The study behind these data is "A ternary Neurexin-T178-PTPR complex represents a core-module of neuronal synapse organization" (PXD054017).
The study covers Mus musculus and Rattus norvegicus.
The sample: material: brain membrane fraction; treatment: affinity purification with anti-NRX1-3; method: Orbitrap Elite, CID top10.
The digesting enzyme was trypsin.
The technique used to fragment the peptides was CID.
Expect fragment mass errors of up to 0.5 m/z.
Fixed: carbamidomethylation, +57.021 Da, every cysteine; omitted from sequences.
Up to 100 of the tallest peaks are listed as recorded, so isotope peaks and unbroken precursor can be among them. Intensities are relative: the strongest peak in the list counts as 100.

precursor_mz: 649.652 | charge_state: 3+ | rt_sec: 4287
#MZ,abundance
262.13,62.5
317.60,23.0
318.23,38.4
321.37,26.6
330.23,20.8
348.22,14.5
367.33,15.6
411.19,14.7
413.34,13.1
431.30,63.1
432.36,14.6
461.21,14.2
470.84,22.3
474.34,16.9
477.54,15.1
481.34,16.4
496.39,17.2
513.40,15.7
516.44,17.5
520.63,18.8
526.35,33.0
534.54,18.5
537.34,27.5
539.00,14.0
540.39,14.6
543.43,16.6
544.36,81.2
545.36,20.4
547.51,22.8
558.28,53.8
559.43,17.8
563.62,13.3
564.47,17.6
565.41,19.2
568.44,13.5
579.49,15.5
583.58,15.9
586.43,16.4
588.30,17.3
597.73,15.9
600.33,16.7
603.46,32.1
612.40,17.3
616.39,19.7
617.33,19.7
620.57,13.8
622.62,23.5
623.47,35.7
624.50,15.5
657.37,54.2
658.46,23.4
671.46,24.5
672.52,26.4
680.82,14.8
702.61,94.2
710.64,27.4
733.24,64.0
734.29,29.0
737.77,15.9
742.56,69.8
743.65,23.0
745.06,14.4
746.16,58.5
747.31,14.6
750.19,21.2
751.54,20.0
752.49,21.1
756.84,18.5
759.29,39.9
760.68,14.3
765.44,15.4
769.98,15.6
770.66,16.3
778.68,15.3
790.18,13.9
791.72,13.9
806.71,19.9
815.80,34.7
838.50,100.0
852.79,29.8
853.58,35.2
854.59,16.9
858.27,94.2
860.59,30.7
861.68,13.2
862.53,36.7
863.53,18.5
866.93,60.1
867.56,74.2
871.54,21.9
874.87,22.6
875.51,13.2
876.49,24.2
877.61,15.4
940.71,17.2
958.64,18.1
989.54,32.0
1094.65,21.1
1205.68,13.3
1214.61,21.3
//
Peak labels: {"262.13": "y2 +SR", "537.34": "y4 +CD", "733.24": "y6 +VP", "862.53": "y7 +E", "1094.65": "y9 +TM", "702.61": "y12(2+) +IPV", "759.29": "y13(2+) +I", "815.80": "y14(2+) +L", "318.23": "b3 +MDA", "431.30": "b4 +L", "544.36": "b5 +I", "853.58": "b8 +IPV", "543.43": "b10(2+) +TM", "1214.61": "b11 +E", "526.35": "b5-H2O", "657.37": "b6 or b12(2+)", "432.36": "b4 isotope", "545.36": "b5 isotope", "734.29": "y6 isotope", "854.59": "b8 isotope", "863.53": "y7 isotope"}
ID: MDALIIPVTMEVPCDSR [very strong]
Explained intensity: 31%
Backbone bonds with an ion: 8 of 16